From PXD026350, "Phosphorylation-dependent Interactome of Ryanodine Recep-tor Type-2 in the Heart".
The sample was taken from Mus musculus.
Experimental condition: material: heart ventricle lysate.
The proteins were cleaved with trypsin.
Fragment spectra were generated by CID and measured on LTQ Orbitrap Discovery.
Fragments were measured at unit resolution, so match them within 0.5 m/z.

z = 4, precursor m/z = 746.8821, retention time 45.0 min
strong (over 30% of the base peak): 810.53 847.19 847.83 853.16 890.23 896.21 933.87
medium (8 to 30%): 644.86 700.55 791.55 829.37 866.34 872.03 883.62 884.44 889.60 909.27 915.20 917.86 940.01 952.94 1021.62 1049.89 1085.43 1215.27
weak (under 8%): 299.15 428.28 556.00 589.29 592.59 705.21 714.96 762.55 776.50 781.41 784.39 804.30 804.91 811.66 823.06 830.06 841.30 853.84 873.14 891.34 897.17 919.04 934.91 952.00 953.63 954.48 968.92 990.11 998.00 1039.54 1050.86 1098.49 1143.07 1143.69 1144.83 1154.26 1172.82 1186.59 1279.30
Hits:
1) (cam)-AGLEQGSDAGYLAESQKFGELALTKESK, probability 0.70
2) AGLE(cam)QGSDAGYLAESQKFGELALTKESK, probability 0.05
3) another sequence or form, probability 0.25
The fragments leave the site open.
Marked peaks for the first candidate:
m/z 776.50: y7
m/z 889.60: y8
m/z 847.83: y15++
m/z 883.62: y16++
m/z 940.01: y17++
m/z 1021.62: y18++
m/z 1049.89: y19++
m/z 1085.43: y20++
m/z 1143.07: y21++
m/z 1186.59: y22++
m/z 791.55: y22+++
m/z 1215.27: y23++
m/z 810.53: y23+++
m/z 1279.30: y24++
m/z 853.16: y24+++
m/z 896.21: y25+++
m/z 933.87: y26+++
m/z 952.94: y27+++
m/z 299.15: b3
m/z 428.28: b4
m/z 917.86: b26+++
m/z 700.55: y19+++ or b7